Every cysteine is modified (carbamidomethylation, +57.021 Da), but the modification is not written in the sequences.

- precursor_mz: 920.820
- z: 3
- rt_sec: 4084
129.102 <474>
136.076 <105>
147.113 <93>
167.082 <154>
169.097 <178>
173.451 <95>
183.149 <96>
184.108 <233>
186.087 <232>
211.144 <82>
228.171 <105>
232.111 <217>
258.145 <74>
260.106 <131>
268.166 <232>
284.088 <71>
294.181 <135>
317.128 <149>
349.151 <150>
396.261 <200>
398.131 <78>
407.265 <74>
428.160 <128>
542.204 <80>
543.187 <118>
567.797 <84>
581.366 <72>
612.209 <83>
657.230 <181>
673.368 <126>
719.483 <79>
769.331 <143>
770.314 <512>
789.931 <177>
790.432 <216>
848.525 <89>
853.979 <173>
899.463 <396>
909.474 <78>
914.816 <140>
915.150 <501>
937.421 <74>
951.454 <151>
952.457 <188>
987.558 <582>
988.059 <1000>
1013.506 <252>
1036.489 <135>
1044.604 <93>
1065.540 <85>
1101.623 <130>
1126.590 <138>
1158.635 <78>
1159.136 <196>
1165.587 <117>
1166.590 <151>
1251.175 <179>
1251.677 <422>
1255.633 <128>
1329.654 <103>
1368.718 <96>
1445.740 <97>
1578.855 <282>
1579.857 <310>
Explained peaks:
147.113: y1 +K
294.181: y2 +F
407.265: y3 +I
673.368: y5 +HE
899.463: y7 +PE
1013.506: y8 +N
1126.590: y9 +I
1255.633: y10 +E
1368.718: y11 +L
1578.855: y13 +PI
789.931: y13^2+
853.979: y14^2+ +K
987.558: y17^2+ +PAV
1158.635: y20^2+ +DNL
1251.175: y22^2+ +GQ
260.106: b2 +QM
317.128: b3 +G
129.102: y1-H2O
428.160: b4-NH3
542.204: b5-H2O
543.187: b5-NH3
657.230: b6-NH3
769.331: b7-H2O
770.314: b7-NH3
937.421: b9-H2O
1036.489: b10-H2O
232.111: a2
914.816: precursor-H2O^3+
915.150: precursor-NH3^3+
169.097: PA internal
183.149: LP-CO internal
186.087: GQ internal
211.144: LP internal
228.171: VK internal
268.166: PAV internal
396.261: PAVK internal
790.432: y13^2+ isotope
988.059: y17^2+ isotope
1159.136: y20^2+ isotope
1251.677: y22^2+ isotope
1579.857: y13 isotope
Suggested sequence: QMGQDNLPAVKPILEINPEHEIFK (prob. 99%)
PTMs: none
Explained intensity: 78%
Cleavages seen: 15 of 23
Source protein: Chaperone protein HtpG (htpG, A0AA86AMI3)
Position in protein: 552-575
Precursor neutral mass: 2759.438 Da
Order not shown by the fragments: Q1-M2, D5-L7, P8-V10, P12-I13, P18-E19, H20-E21

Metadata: Species listed for the study: Sulfurospirillum multivorans and Sulfurospirillum cavolei NBRC 109482. Proteins were cut into peptides with trypsin. Peptides were fragmented with HCD and the spectra were recorded on Orbitrap Fusion.